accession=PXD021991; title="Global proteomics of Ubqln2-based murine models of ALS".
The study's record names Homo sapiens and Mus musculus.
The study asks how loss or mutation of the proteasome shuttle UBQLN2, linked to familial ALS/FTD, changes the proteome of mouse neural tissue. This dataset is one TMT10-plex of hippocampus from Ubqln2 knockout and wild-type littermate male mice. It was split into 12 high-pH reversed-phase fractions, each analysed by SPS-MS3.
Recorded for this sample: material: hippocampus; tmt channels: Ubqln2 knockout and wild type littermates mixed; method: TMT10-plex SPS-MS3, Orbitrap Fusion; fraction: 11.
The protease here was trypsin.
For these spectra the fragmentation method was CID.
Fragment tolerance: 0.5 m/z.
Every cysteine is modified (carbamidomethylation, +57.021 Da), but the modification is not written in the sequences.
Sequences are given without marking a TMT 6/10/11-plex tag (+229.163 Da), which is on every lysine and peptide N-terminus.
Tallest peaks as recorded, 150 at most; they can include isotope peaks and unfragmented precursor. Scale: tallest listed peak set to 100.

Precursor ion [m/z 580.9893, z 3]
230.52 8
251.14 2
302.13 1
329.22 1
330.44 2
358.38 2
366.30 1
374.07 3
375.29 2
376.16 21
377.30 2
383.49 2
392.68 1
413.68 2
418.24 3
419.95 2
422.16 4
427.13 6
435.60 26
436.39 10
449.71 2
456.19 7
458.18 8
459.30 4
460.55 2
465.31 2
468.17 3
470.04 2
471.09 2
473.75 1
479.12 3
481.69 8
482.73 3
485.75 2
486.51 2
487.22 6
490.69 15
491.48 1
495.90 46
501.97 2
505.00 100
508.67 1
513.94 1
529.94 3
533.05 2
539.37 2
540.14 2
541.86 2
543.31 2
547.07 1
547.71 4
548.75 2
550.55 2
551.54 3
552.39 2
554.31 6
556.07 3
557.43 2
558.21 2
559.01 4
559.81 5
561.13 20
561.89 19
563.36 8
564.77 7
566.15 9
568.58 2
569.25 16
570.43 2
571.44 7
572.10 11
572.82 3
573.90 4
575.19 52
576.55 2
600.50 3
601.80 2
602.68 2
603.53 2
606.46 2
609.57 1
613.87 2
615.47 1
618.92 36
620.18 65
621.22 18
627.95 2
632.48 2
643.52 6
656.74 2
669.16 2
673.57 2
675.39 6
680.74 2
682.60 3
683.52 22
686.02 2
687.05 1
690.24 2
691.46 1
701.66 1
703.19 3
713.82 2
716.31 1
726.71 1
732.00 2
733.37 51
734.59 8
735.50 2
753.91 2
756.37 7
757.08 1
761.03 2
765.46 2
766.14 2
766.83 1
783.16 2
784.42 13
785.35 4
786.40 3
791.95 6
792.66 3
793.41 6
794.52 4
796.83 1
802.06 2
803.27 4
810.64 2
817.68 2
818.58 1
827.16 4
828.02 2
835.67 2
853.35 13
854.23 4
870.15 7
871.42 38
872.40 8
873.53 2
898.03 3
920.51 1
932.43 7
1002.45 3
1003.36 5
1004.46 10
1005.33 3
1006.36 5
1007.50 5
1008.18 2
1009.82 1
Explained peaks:
376.16 y1 +K
620.18 y3 +DE
733.37 y4 +L
435.60 y5²⁺ +H
456.19 b2 +PE
569.25 b3 +I
784.42 b5 +NT
871.42 b6 +S
505.00 b7²⁺ +H
561.13 b8²⁺ +L
618.92 b9²⁺ +D
683.52 b10²⁺ +E
487.22 y2-H2O
495.90 b7-H2O²⁺
853.35 b6-H2O or y5-NH3
575.19 prec-H2O³⁺
377.30 y1 isotope
570.43 b3 isotope
621.22 y3 isotope
785.35 b5 isotope
872.40 b6 isotope
Matches:
#1 PEINTSHLDEK (99%)
PTMs: only the fixed ones; Chemical formula: C70[13C]8H127N17[15N]2O25; Theoretical neutral mass: 1739.9460 Da; Error: +0.1 ppm; Share of listed intensity explained: 57%; Bond coverage: 8 of 10; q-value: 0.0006; Protein match: Isopentenyl-diphosphate Delta-isomerase 1 (Idi1, P58044); Position in protein: 2-12; Neutral mass: 1739.946 Da; Residues whose order the peaks leave open: P1-E2, N4-T5